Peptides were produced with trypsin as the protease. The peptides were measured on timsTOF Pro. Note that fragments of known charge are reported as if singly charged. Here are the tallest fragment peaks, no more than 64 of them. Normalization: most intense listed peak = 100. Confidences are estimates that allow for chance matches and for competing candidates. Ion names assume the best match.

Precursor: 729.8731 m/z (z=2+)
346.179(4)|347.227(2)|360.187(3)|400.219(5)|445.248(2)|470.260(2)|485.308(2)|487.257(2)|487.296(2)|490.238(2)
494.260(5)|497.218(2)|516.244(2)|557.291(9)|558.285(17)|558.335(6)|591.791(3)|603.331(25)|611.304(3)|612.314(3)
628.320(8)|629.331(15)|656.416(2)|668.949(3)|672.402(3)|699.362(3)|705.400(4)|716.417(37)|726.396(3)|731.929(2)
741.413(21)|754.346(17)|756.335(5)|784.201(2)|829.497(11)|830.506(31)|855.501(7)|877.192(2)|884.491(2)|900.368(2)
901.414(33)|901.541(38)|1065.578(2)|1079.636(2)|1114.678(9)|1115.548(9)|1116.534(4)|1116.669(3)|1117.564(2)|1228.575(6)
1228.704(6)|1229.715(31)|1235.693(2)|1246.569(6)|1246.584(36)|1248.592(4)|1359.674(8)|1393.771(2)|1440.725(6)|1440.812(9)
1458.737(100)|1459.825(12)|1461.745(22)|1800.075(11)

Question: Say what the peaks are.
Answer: 347.23 y3 | 494.26 y4 | 558.29 y8 2+ | 558.34 b4 | 705.40 b5 | 754.35 y6 | 901.41 y7 | 1115.55 y8 | 1228.58 y9-H2O | 1246.58 y9 | 1359.67 y10 | 1458.74 prec

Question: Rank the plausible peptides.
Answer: VLMK[hydroxyisobutyryl]FMEM[Oxidation]LSK - 85%

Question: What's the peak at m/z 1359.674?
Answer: The peak at m/z 1359.674 is y10: the last 10 residues (LMKFMEMLSK), charge 1+.

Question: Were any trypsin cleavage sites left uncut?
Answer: Zero missed sites.